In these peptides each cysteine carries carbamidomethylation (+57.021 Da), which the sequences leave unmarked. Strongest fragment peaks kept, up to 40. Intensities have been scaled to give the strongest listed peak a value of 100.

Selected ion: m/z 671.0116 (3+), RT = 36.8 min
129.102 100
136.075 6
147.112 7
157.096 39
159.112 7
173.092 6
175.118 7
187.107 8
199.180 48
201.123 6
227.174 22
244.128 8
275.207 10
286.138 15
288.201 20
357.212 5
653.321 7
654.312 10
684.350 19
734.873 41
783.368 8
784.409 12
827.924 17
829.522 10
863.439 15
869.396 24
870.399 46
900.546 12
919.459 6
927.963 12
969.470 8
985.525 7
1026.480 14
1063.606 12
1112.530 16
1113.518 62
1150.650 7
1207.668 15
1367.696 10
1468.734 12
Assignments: a2 (129.102), imm(Y) (136.075), y1 (147.112), b2 (157.096), int SV-CO (159.112), int SV (187.107), int II-CO (199.180), int VT (201.123), int II (227.174), y2 (275.207), b3 (286.138), y12++ (684.350), y13++ (734.873), y14++ (784.409), y15++ (827.924), y7 (829.522), y16++ (863.439), y8 (900.546), y17-NH3++ (919.459), y17++ (927.963), y9 (1063.606), y10 (1150.650), y11 (1207.668), y12 (1367.696), y13 (1468.734)
What it could be:
1) GVEASVTCGSYAAQEIIKK [99%]
Modified residues: only the fixed ones | Chemical formula: C86H143N23O30S | Calculated monoisotopic mass: 2010.0092 Da | Error: +1.9 ppm | Explained intensity: 65% | Bond coverage: 13 of 18 | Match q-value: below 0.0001 | Protein match: Adenosine kinase (adk-1, Q93934) | Precursor neutral mass: 2010.013 Da

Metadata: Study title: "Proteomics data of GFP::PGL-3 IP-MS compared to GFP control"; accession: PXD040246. Species: Caenorhabditis elegans. Immunoprecipitation-mass spectrometry was used to identify protein components of PGL granules in heat-stressed Caenorhabditis elegans embryos. GFP::PGL-3 was pulled down with GFP-Trap beads from extracts of embryos grown at 26 °C and compared with a GFP-only control pull-down. Sample conditions: material: embryos; treatment: heat stress (26 °C); extract: GFP-Trap immunoprecipitation. Peptides were produced with trypsin as the protease. Precursors were fragmented using HCD; instrument: Orbitrap Exploris 480.